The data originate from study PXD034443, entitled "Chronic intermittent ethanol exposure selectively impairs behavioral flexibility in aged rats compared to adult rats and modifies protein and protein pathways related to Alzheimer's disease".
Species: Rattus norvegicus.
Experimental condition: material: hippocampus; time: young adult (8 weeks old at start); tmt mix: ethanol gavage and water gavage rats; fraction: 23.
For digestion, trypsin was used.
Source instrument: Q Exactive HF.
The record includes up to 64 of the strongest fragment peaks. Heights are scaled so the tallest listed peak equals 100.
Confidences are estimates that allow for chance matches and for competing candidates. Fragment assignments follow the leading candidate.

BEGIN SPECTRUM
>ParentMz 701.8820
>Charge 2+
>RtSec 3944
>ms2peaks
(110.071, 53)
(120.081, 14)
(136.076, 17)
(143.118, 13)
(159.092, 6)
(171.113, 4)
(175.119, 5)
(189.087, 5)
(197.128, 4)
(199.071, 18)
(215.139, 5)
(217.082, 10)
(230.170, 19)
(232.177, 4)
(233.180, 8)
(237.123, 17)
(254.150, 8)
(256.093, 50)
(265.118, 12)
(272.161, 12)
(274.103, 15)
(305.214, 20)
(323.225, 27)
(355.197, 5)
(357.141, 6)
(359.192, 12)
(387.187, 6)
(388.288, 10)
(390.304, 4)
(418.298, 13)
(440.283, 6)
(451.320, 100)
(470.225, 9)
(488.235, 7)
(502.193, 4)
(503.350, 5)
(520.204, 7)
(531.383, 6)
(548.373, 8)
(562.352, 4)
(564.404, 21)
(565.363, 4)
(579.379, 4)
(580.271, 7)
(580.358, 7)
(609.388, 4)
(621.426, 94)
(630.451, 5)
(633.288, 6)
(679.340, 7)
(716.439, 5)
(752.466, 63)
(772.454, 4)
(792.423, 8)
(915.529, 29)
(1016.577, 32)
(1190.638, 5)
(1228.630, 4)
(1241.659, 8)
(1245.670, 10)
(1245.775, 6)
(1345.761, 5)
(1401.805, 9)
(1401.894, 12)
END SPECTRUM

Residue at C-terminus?
Lysine (K)

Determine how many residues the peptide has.
The peptide has 10 residues.

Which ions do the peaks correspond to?
136.08: immonium Y, 143.12: internal-GI-28, 171.11: internal-GI, 189.09: a2, 197.13: internal-IT-18, 199.07: b2-18, 215.14: internal-IT, 217.08: b2, 237.12: internal-TY-28, 254.15: internal-TGI-18, 256.09: b3-18, 265.12: internal-TY, 272.16: internal-TGI, 274.10: b3, 305.21: intact tag, 359.19: a4, 387.19: b4, 451.32: y1, 470.23: b5-18, 488.24: b5, 564.40: y2, 621.43: y3, 633.29: b6-18, 752.47: y4, 915.53: y5, 1016.58: y6

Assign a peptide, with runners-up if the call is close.
DTGITYMGIK(tmtpro) [very high]